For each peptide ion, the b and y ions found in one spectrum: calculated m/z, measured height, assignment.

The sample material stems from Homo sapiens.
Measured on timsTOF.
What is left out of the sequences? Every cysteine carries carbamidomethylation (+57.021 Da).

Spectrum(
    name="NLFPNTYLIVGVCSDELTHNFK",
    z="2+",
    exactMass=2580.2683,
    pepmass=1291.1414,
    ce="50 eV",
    peaks=[(545.283,999,"y4"),(850.409,707,"b7"),(1090.516,763,"y9"),(1505.705,763,"y13"),(1693.825,339,"b15")]
)

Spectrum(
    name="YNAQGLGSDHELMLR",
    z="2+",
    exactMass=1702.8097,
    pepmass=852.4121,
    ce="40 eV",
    peaks=[(278.114,411,"b2"),(419.243,562,"y3"),(477.209,999,"b4"),(532.328,739,"y4"),(534.231,395,"b5"),(647.315,353,"b6"),(798.429,672,"y6"),(913.456,839,"y7"),(1057.510,395,"y9"),(1170.594,504,"y10"),(1227.615,453,"y11")]
)

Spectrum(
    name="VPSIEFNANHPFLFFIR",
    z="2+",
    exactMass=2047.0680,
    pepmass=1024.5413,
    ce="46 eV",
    peaks=[(288.203,816,"y2"),(435.271,999,"y3"),(526.287,926,"b5"),(582.340,385,"y4"),(673.356,440,"b6"),(695.424,586,"y5"),(787.398,376,"b7"),(842.492,706,"y6"),(858.436,211,"b8"),(939.545,843,"y7"),(972.479,806,"b9"),(1076.604,293,"y8"),(1109.537,367,"b10"),(1261.684,376,"y10"),(1375.727,706,"y11"),(1466.743,339,"b13"),(1522.795,412,"y12")]
)

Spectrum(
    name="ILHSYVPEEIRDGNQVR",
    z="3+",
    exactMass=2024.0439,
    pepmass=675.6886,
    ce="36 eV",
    peaks=[(364.234,999,"b3"),(451.266,465,"b4"),(479.265,521,"y8 2+"),(543.786,269,"y9 2+"),(573.310,195,"y5"),(591.314,452,"b10 2+"),(608.307,482,"y10 2+"),(614.330,291,"b5"),(656.834,334,"y11 2+"),(688.337,304,"y6"),(706.368,352,"y12 2+"),(713.398,274,"b6"),(726.878,252,"b12 2+"),(787.900,795,"y13 2+"),(831.416,938,"y14 2+"),(844.438,152,"y7"),(876.439,413,"b15 2+"),(899.945,769,"y15 2+"),(939.493,152,"b8"),(956.487,387,"y16 2+"),(957.522,278,"y8")]
)